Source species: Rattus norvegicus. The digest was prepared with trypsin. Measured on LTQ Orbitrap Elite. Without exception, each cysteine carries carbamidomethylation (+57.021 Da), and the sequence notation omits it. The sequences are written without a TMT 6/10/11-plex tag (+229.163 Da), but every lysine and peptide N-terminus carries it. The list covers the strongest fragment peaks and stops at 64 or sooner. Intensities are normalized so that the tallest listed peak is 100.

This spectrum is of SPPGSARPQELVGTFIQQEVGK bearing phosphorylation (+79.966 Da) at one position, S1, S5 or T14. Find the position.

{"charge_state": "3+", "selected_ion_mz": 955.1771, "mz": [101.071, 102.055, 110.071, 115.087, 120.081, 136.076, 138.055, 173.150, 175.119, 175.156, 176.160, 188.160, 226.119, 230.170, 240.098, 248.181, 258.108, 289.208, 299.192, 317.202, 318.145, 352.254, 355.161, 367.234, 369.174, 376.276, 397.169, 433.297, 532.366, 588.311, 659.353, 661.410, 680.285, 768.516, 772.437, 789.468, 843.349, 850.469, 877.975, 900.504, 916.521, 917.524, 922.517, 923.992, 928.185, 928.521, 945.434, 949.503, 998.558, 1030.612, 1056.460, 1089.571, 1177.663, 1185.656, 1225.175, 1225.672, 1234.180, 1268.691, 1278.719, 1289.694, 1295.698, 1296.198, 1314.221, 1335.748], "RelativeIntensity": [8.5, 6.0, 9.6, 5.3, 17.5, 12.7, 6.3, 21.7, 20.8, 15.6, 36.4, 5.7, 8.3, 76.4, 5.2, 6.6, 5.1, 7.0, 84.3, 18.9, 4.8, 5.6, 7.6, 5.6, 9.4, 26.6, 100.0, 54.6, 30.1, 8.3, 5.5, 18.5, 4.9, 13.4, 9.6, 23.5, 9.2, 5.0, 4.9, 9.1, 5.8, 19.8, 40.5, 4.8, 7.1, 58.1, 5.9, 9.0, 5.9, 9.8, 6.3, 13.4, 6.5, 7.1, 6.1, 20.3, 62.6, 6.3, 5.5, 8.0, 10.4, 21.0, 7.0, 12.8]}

Position of the modification: S1. Written out: S[Phospho]PPGSARPQELVGTFIQQEVGK. Judged by b1 at 397.169, y20++ at 1185.656 and y21++ at 1234.180, the fit is to S1 and not to S5. The fragment evidence, b1 at 397.169, y21++ at 1234.180 and y10 at 1335.748, agrees with S1 but not with T14.

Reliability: 0.95
Identified fragments:
| m/z | ion |
|---|---|
| 101.07 | imm Q |
| 102.06 | imm E |
| 120.08 | imm F |
| 226.12 | internal PQ |
| 230.17 | tag ion |
| 240.10 | internal QE-H2O |
| 258.11 | internal QE |
| 355.16 | internal PQE |
| 369.17 | a1 |
| 376.28 | y1 |
| 397.17 | b1 |
| 433.30 | y2 |
| 532.37 | y3 |
| 661.41 | y4 |
| 772.44 | y5-NH3 |
| 789.47 | y5 |
| 900.50 | y6-NH3 |
| 917.52 | y6 |
| 922.52 | p-H3PO4+++ |
| 945.43 | b7-NH3 |
| 949.50 | p-NH3+++ |
| 1030.61 | y7 |
| 1185.66 | y20++ |
| 1225.18 | y21-H2O++ |
| 1225.67 | y21-NH3++ |
| 1234.18 | y21++ |
| 1278.72 | y9 |
| 1335.75 | y10 |